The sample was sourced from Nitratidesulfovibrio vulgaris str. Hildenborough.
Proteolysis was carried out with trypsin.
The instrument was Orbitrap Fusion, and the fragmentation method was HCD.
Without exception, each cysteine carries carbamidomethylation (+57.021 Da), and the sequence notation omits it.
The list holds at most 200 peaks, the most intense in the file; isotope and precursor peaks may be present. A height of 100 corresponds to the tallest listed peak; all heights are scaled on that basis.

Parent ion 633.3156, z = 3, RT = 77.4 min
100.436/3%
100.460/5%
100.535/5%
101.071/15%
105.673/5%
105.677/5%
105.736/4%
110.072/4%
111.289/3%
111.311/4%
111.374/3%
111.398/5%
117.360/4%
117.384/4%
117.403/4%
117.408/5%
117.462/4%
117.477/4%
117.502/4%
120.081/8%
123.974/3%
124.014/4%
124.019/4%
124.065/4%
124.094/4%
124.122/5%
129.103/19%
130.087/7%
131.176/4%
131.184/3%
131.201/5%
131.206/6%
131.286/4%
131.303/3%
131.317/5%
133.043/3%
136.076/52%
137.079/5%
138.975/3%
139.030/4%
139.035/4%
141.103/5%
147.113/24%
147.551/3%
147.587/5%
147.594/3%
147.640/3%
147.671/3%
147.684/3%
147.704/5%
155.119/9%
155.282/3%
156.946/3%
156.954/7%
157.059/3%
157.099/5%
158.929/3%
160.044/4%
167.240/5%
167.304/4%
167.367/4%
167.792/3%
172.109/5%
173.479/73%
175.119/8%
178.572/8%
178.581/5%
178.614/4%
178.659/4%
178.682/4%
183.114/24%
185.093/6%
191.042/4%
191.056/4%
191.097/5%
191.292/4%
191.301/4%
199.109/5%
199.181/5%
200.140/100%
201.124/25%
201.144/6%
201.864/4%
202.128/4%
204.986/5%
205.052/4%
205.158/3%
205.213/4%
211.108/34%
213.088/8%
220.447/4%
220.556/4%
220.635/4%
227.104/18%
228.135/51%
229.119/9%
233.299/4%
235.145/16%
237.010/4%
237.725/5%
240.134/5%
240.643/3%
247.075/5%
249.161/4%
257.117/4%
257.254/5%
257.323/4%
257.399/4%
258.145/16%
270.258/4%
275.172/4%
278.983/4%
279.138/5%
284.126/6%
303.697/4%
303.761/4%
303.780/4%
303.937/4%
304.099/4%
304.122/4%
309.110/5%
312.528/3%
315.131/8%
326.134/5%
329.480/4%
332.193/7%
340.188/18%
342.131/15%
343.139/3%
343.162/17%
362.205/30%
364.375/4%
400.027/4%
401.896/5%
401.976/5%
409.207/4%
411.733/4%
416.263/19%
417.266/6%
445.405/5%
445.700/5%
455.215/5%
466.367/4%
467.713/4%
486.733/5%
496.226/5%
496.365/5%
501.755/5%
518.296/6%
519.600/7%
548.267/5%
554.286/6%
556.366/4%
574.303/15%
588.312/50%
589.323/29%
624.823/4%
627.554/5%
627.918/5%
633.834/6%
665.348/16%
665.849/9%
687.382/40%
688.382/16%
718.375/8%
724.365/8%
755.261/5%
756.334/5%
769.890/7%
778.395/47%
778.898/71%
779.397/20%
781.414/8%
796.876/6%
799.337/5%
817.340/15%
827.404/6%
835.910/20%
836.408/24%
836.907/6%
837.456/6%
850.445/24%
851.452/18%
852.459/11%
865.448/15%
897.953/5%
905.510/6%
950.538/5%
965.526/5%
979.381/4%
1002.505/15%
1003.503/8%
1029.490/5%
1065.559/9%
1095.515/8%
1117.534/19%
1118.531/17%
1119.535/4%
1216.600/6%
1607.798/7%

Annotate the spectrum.
200.140 a2, 778.898 y14(2+)+i, 228.135 b2, 778.395 y14(2+), 211.108 b2-NH3, 362.205 y3, 147.113 y1, 836.408 y15(2+)+i, 779.397 y14(2+)+2i, 835.910 y15(2+), 129.103 y1-H2O, 1117.534 y10, 340.188 int. PEL, 1118.531 y10+i, 343.162 b3, 258.145 y2-NH3, 665.348 y12(2+), 1002.505 y9, 342.131 int. DPE, 101.071 imm(Q), 865.448 y8, 665.849 y12(2+)+i, 781.414 b7, 718.375 y7, 120.081 imm(F), 1003.503 y9+i, 130.087 y1-NH3, 836.907 y15(2+)+2i, 518.296 y5, 201.144 a2+i, 1216.600 y11, 554.286 int. PELVD, 326.134 b3-NH3, 455.215 int. LDPE, 501.755 y9(2+), 1119.535 y10+2i, 275.172 y2, 110.072 imm(H)

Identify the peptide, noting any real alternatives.
NLDPELVDHFEAGVSQK [99%]
Likely also present: VEMSETGTVLYVGDGIAR [z=3] - 175.119 y1, 229.119 b2, 416.263 y4, 588.312 y6, 687.382 y7, 850.445 y8